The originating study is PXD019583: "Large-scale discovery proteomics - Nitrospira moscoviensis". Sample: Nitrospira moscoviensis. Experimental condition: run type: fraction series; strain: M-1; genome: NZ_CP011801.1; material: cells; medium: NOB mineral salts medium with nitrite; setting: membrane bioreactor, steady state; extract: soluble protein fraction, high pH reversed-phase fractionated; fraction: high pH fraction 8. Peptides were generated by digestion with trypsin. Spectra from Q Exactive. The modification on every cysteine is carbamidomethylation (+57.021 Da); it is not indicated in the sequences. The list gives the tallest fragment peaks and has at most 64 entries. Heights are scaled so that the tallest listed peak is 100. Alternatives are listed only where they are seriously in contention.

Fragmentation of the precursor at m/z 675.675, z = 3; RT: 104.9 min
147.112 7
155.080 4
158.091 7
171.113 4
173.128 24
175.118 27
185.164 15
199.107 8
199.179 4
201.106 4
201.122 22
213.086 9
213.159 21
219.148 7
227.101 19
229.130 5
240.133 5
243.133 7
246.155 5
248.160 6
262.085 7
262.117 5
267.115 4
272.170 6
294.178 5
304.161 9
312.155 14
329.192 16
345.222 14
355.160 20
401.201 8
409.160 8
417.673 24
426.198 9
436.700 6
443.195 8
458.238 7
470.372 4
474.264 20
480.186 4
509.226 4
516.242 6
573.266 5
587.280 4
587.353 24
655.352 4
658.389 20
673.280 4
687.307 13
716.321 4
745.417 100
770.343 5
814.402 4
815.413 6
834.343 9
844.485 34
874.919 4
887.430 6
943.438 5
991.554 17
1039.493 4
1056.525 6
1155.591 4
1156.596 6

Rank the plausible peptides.
1. VTPEQAFNM(+15.99)FVSALEVAR - firm, 99%

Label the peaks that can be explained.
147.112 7 none
155.080 4 none
158.091 7 y1-NH3
171.113 4 int VA
173.128 24 a2
175.118 27 y1
185.164 15 none
199.107 8 int TP
199.179 4 none
201.106 4 none
201.122 22 b2
213.086 9 none
213.159 21 none
219.148 7 none
227.101 19 int PE
229.130 5 y2-NH3
240.133 5 none
243.133 7 int LE
246.155 5 y2
248.160 6 none
262.085 7 int NM(+15.99)
262.117 5 int FN
267.115 4 none
272.170 6 none
294.178 5 y5++
304.161 9 none
312.155 14 none
329.192 16 none
345.222 14 y3
355.160 20 int PEQ
401.201 8 int SALE
409.160 8 none
417.673 24 none
426.198 9 int PEQA
436.700 6 none
443.195 8 none
458.238 7 none
470.372 4 none
474.264 20 y4
480.186 4 int AFNM(+15.99)
509.226 4 none
516.242 6 none
573.266 5 int PEQAF
587.280 4 none
587.353 24 y5
655.352 4 none
658.389 20 y6
673.280 4 none
687.307 13 int PEQAFN
716.321 4 none
745.417 100 y7
770.343 5 none
814.402 4 none
815.413 6 none
834.343 9 none
844.485 34 y8
874.919 4 none
887.430 6 b8
943.438 5 none
991.554 17 y9
1039.493 4 none
1056.525 6 none
1155.591 4 none
1156.596 6 none
Another precursor seems to contribute: VLIPDVMVVIENLEEPGR/3 at m/z 674.70, with b2 = 213.159; y3 = 329.192; y5 = 587.280; y7 = 814.402; y8 = 943.438; y9 = 1056.525; y10 = 1155.591